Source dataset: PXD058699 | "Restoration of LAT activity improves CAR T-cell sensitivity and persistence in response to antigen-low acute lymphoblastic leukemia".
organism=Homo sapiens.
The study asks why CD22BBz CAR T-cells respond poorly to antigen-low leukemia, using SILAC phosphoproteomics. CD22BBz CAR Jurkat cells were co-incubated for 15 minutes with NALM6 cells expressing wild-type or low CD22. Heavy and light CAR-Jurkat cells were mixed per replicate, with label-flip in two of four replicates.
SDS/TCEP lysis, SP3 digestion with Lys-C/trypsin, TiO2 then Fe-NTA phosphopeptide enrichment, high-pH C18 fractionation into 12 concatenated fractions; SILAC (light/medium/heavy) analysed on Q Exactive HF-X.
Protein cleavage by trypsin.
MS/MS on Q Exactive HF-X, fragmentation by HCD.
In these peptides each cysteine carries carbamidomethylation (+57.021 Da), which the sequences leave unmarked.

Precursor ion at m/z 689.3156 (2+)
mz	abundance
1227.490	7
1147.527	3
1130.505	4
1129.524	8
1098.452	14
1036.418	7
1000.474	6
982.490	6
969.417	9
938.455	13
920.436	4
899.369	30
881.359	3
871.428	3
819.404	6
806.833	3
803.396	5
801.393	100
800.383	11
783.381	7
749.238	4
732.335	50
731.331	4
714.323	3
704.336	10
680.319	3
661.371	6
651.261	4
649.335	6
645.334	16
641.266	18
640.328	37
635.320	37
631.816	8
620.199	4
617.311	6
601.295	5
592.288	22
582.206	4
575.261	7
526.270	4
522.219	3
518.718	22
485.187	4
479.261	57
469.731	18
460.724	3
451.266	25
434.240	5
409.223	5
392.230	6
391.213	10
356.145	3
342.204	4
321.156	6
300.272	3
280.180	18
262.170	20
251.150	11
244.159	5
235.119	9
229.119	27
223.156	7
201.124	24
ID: DLLHPS[Phospho]PEEEK[Label:2H(4)], 99%
Elemental formula: C56H85[2H]4N14O24P | Matched intensity: 73% | Bond coverage: 7 of 10 | Residues the ladder does not order: D1-L2, P5-S6, P7-E8
Peak identities: 201.124 (a2) | 223.156 (LH-CO internal) | 229.119 (b2) | 235.119 (HP internal) | 251.150 (LH internal) | 262.170 (y2-H2O) | 280.180 (y2) | 342.204 (b3) | 356.145 (PEE internal) | 391.213 (y3-H2O) | 409.223 (y3) | 451.266 (a4) | 469.731 (y8-H3PO4++) | 479.261 (b4) | 485.187 (PEEE internal) | 518.718 (y8++) | 526.270 (y9-H3PO4++) | 575.261 (y9++) | 617.311 (y5-H2O) | 620.199 (PS[Phospho]PEE internal) | 635.320 (y5) | 640.328 (precursor-H3PO4++) | 645.334 (b6-H3PO4) | 704.336 (y6-H3PO4) | 749.238 (PS[Phospho]PEEE internal) | 801.393 (y7-H3PO4) | 871.428 (b8-H3PO4) | 881.359 (y7-H2O) | 899.369 (y7) | 938.455 (y8-H3PO4) | 969.417 (b8) | 1000.474 (b9-H3PO4) | 1098.452 (b9) | 1129.524 (b10-H3PO4) | 1227.490 (b10)